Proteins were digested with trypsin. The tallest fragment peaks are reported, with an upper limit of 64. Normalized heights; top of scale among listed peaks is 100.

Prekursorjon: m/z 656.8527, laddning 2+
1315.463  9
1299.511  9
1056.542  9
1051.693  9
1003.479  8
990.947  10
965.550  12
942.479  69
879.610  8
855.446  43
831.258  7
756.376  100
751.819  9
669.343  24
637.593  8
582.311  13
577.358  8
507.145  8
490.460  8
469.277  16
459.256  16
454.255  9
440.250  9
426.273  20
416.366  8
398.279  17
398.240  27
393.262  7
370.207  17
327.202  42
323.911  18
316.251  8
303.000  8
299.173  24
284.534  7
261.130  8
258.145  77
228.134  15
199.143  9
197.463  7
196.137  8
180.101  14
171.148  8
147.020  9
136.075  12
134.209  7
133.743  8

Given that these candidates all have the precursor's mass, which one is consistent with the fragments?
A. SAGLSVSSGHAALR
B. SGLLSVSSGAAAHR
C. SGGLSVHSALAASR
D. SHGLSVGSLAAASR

Candidate B: SGLLSVSSGAAAHR.

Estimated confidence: confident
Marked peaks:
258.145 → b3
440.250 → b5-H2O
454.255 → y4
582.311 → y6
669.343 → y7
756.376 → y8
855.446 → y9
942.479 → y10